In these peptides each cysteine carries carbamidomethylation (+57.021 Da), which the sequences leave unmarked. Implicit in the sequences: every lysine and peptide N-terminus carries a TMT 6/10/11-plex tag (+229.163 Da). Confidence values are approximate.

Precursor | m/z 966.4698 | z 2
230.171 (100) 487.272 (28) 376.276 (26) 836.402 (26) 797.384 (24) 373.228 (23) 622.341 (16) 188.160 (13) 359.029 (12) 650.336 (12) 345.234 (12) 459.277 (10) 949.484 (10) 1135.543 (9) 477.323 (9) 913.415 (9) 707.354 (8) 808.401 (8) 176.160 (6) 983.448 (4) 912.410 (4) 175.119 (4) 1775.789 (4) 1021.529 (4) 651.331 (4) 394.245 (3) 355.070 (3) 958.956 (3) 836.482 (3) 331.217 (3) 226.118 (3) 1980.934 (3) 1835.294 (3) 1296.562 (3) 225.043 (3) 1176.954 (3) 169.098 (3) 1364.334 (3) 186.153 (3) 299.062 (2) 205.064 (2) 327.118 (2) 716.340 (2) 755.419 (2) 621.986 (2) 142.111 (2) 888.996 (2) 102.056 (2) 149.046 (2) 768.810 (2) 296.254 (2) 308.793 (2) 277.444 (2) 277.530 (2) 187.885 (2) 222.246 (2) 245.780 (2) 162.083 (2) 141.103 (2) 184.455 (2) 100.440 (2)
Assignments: 376.276 y1 +K; 477.323 y2 +T; 797.384 y4 +CC; 912.410 y5 +D; 983.448 y6 +A; 373.228 b1 +E(+14.02); 487.272 b2 +N; 650.336 b3 +Y; 707.354 b4 +G; 836.402 b5 +E; 949.484 b6 +L; 1135.543 b8 +AD; 345.234 a1; 459.277 a2; 622.341 a3; 808.401 a5; 102.056 imm(E); 230.171 tag ion
Peptide candidates:
#1 E(+14.02)NYGELADCCTK (fairly high, 90%)
Modified residues: methylation on E1
Matched intensity: 71%
Bonds covered: 10 of 11
Organism: Mus musculus
Order not shown by the fragments: none

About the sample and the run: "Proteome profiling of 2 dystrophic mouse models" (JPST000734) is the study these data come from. The sample was prepared from Mus musculus. For digestion, trypsin was used. Instrument = Q Exactive; fragmentation = HCD.